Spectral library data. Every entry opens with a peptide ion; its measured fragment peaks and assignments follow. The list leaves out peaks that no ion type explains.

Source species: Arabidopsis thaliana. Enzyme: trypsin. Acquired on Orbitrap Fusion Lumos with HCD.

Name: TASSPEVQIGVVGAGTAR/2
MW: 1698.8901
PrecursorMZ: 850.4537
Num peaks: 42
145.097 14 a2
171.113 3 internal-IG
173.092 21 b2
175.119 11 y1
185.093 4 internal-SP
199.108 7 internal-PE-CO
201.124 6 internal-EV-CO
227.103 29 internal-PE
228.135 4 internal-VQ
229.120 3 internal-EV
242.114 11 b3-H2O
242.151 4 internal-QI
260.125 5 b3
314.136 8 internal-SPE
326.172 20 internal-PEV
329.147 13 b4-H2O
347.157 3 b4
357.177 3 internal-EVQ
401.166 4 internal-SSPE
404.227 7 y4
413.206 4 internal-SPEV
454.232 20 internal-PEVQ
475.264 4 y5
515.260 3 y6-NH3
532.286 29 y6
555.247 4 b6-H2O
567.315 7 internal-PEVQI
624.337 3 internal-PEVQIG
631.356 30 y7
654.314 4 b7-H2O
677.380 11 y14++
730.425 11 y8
787.446 100 y9
900.532 53 y10
1010.575 5 y11-H2O
1011.564 11 y11-NH3
1028.590 70 y11
1127.659 31 y12
1256.699 11 y13
1353.754 58 y14
1440.777 7 y15
1527.818 6 y16
Estimated probability: 99%

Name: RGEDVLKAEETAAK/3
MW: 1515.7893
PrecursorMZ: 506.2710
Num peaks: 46
129.102 91 y1-H2O
130.087 15 y1-NH3
147.113 26 y1
155.082 4 internal-TA-H2O
173.092 16 internal-TA
185.165 11 internal-VL-CO
200.140 4 y2-H2O
201.087 15 internal-AE
201.124 5 y2-NH3
213.160 5 internal-VL
218.150 16 y2
242.187 5 internal-LK
289.188 6 y3
343.173 4 b3
390.236 12 y4
415.718 8 y8-NH3++
424.230 26 y8++
426.240 12 b8-H2O++
435.246 16 b8++
458.200 75 b4
480.772 5 y9++
499.769 7 b9++
500.269 9 precursor-H2O+++
500.598 11 precursor-NH3+++
519.278 13 y5
529.274 5 a5
530.306 14 y10++
557.269 75 b5
564.288 6 b10++
605.809 8 b11-H2O++
614.813 5 b11++
630.312 7 y6-H2O
641.326 9 b12-H2O++
642.357 29 a6
648.321 28 y6
650.331 12 b12++
652.335 11 y12++
653.329 5 b6-NH3
670.353 100 b6
685.848 7 b13++
701.353 10 y7-H2O
719.358 90 y7
798.447 13 b7
847.452 34 y8
869.481 6 b8
960.534 4 y9
Estimated probability: 99%

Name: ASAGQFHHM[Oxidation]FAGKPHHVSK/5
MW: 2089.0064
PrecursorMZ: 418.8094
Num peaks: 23
159.075 72 b2
216.132 17 y2-H2O
234.143 54 y2
235.637 20 y4++
333.210 23 y3
352.693 31 y6++
372.177 18 internal-PHH
470.268 32 y4
471.242 11 internal-PHHV
480.767 22 y9++
510.243 16 y13+++
554.307 15 y10++
559.278 20 y14+++
595.818 12 y11-CH4SO++
607.336 12 y5
620.972 43 y16+++
627.814 12 y11++
644.644 10 y17+++
686.359 15 y6-H2O
696.343 39 y12++
704.378 100 y6
764.873 23 y13++
889.492 19 y8
Estimated probability: 99%

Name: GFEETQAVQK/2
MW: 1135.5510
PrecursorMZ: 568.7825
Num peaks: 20
120.080 100 imm. F
129.102 63 y1-H2O
130.085 8 y1-NH3
147.112 20 y1
177.102 52 a2
205.096 25 b2
257.160 5 y2-H2O
258.144 21 y2-NH3
275.171 8 y2
329.178 3 y6-NH3++
334.140 7 b3
374.239 9 y3
430.193 4 internal-ETQA
445.279 7 y4
458.225 4 y8-NH3++
463.186 3 b4
556.313 3 y5-NH3
674.383 18 y6
803.421 18 y7
932.463 20 y8
Estimated probability: 99%